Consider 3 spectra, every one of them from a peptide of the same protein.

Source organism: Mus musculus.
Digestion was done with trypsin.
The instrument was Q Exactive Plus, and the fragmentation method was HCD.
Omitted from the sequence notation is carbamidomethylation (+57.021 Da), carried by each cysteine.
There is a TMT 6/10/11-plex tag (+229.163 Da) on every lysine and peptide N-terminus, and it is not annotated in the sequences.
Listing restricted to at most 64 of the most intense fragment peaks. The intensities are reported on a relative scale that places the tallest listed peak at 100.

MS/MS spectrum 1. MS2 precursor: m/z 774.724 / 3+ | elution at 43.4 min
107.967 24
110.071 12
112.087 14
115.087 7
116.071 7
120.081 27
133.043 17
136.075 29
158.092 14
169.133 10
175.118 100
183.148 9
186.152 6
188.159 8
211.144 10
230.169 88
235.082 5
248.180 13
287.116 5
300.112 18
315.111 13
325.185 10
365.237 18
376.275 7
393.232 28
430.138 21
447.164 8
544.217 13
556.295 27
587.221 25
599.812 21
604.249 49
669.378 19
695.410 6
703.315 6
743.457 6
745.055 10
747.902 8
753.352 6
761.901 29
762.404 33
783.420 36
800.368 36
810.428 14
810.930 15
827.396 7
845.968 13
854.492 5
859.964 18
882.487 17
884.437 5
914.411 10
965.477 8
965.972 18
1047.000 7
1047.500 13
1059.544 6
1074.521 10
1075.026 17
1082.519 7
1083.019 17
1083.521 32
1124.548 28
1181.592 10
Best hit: YYLNVCRPLNPVPGCDR
Estimated probability: 0.99
Peak identities:
112.087  immonium R-NH3
133.043  immonium C(cam)
136.075  immonium Y
158.092  y1-NH3+
175.118  y1+
183.148  PL-CO internal
211.144  PL internal
230.169  cleaved tag
315.111  PGC internal
325.185  PLN internal
365.237  a1+
393.232  b1+
430.138  PGCD internal
556.295  b2+
587.221  y5-NH3+
599.812  b7++
604.249  y5+
669.378  b3+
703.315  y6+
761.901  b10++
762.404  b10++ isotope
783.420  b4+
800.368  y7+
810.428  b11++
810.930  b11++ isotope
827.396  y14++
854.492  a5+
859.964  b12++
882.487  b5+
914.411  y8+
965.477  y16++
965.972  y16++ isotope
1074.521  b16++
1075.026  b16++ isotope
1124.548  y10+
1181.592  b7-NH3+

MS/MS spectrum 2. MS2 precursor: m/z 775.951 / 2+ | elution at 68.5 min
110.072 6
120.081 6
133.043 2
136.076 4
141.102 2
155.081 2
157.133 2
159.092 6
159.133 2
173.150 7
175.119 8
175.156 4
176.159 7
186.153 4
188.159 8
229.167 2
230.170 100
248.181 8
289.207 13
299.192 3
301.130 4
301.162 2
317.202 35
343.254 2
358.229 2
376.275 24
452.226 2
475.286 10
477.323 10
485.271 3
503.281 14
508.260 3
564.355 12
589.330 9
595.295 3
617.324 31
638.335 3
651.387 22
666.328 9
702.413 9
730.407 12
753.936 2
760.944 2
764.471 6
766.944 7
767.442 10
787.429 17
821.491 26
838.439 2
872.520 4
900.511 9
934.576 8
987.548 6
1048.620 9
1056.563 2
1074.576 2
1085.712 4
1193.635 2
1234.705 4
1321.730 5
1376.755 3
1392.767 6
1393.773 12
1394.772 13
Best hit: SWNLGLSSTK
Estimated probability: 0.99
Peak identities:
159.092  immonium W
230.170  cleaved tag
289.207  a1+
301.130  WN internal
317.202  b1+
376.275  y1+
475.286  a2+
477.323  y2+
485.271  b2-H2O+
503.281  b2+
564.355  y3+
589.330  a3+
617.324  b3+
651.387  y4+
702.413  a4+
730.407  b4+
764.471  y5+
766.944  precursor-H2O++
767.442  precursor-NH3++
787.429  b5+
821.491  y6+
872.520  a6+
900.511  b6+
934.576  y7+
987.548  b7+
1048.620  y8+
1056.563  b8-H2O+
1074.576  b8+
1234.705  y9+

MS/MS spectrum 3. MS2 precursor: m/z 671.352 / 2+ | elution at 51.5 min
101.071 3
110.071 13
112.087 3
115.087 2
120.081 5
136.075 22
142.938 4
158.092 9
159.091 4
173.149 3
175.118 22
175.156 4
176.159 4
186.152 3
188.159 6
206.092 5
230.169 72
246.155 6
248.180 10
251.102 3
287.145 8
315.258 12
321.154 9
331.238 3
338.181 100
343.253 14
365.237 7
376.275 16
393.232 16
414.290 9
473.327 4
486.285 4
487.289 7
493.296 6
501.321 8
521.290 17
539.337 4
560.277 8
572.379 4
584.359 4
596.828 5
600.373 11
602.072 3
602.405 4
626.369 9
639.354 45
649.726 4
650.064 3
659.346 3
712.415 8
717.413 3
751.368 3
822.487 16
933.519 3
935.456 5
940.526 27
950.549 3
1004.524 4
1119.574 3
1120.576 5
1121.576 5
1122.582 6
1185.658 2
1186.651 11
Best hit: LASM(ox)QLDYR
Estimated probability: 0.99
Peak identities:
101.071  immonium Q
112.087  immonium R-NH3
136.075  immonium Y
158.092  y1-NH3+
175.118  y1+
230.169  cleaved tag
315.258  a1+
321.154  y2-NH3+
338.181  y2+
343.253  b1+
414.290  b2+
473.327  a3+
501.321  b3+
584.359  b4-CH4SO+
639.354  precursor-CH4SO++
712.415  b5-CH4SO+
935.456  y8-CH4SO+
940.526  b7-CH4SO+
1004.524  b7+

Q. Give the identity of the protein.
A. Cation-independent mannose-6-phosphate receptor (Igf2r, Q07113).